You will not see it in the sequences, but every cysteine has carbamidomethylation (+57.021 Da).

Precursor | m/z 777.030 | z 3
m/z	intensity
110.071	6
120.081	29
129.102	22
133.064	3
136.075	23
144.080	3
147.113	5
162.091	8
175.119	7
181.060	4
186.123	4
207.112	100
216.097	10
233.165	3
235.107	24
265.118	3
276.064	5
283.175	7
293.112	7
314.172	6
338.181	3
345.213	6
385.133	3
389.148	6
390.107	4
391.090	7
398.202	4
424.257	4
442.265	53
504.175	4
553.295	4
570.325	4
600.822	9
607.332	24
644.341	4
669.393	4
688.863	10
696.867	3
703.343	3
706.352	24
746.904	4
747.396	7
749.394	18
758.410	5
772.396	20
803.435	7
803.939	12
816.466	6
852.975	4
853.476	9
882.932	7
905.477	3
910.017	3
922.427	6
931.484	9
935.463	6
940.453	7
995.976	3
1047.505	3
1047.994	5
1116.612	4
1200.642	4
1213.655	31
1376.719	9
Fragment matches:
147.113	y(1) +K
345.213	y(3) +PT
442.265	y(4) +P
570.325	y(5) +Q
669.393	y(6) +V
816.466	y(7) +F
931.484	y(8) +D
1116.612	y(10) +GK
1213.655	y(11) +P
607.332	y(11)++
1376.719	y(12) +Y
688.863	y(12)++
882.932	y(15)++ +CDI
940.453	y(16)++ +N(deam)
1047.994	y(18)++ +SQ
235.107	b(2) +SF
129.102	y(1)-H2O
424.257	y(4)-H2O
553.295	y(5)-NH3
207.112	a(2)
186.123	internal GK
216.097	internal SQ
276.064	internal N(deam)C
283.175	internal PGK
389.148	internal CDI
391.090	internal N(deam)CD
398.202	internal PGKD
504.175	internal N(deam)CDI
644.341	internal PGKDFV
120.081	immonium F
136.075	immonium Y
Peptide: SFSQN(deam)CDIYPGKDFVQPPTK
Match confidence: 90%
Alternatives: SFSQ(deam)NCDIYPGKDFVQPPTK, probability 5%
Molecular formula: C104H153N25O34S
Calculated mass: 2328.0732 Da
Cleavages seen: 13 of 19
Residues the ladder does not order: S1-F2, S3-Q4, C6-I8, G11-K12, P18-T19

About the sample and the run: The sample analysed here came from Homo sapiens. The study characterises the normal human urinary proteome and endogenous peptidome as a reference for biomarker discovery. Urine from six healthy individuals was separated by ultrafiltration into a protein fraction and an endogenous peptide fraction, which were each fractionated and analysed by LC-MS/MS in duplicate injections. Sample conditions: material: urine; clinical group: healthy; extract: protein fraction (ultrafiltration retentate, digested); fraction: fraction 6; method: LC-MS/MS, Q Exactive. The experiment used HCD for fragmentation.